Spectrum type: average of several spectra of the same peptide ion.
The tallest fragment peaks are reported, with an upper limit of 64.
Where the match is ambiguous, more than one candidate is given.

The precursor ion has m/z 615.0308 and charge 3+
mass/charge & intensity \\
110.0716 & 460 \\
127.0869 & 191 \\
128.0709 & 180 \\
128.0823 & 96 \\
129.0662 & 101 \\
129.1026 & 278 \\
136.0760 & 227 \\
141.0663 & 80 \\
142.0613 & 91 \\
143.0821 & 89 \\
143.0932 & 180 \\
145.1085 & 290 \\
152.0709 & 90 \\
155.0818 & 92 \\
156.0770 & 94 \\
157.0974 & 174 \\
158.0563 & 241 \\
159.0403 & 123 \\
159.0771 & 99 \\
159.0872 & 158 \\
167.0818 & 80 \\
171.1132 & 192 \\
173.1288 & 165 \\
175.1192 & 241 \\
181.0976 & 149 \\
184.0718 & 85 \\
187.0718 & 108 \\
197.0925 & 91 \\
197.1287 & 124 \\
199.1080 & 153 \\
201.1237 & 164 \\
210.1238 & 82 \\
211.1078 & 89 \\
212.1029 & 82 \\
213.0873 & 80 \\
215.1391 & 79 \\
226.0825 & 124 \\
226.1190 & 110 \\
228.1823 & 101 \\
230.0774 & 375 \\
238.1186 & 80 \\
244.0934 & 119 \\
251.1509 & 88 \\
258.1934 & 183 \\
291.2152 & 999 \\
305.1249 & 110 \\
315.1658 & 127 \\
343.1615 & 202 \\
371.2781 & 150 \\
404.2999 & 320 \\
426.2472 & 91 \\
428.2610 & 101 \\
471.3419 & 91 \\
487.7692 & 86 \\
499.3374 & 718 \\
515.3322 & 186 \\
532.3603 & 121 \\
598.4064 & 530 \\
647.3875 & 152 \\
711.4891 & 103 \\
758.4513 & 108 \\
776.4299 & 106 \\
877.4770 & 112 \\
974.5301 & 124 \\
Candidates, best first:
1. [iTRAQ4plex]-IIQVLGTPTEDQLK[iTRAQ4plex] 0.99
Mods: an iTRAQ 4-plex tag on the N-terminus and an iTRAQ 4-plex tag on K14
Elemental formula: C77[13C]6H143N19[15N]2O25
Calculated monoisotopic mass: 1842.0706 Da
Matched intensity: 39%
Marked peaks:
mz,ion
145.1085,tag ion
258.1934,b(1)
291.2152,y(1)
371.2781,b(2)
404.2999,y(2)
471.3419,a(3)
487.7692,y(7)^2+
499.3374,b(3)
515.3322,y(3)-NH3
532.3603,y(3)
598.4064,b(4)
647.3875,y(4)
711.4891,b(5)
776.4299,y(5)
877.4770,y(6)
974.5301,y(7)

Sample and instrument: The sample comes from Plasmodium falciparum. The fragments were produced by HCD.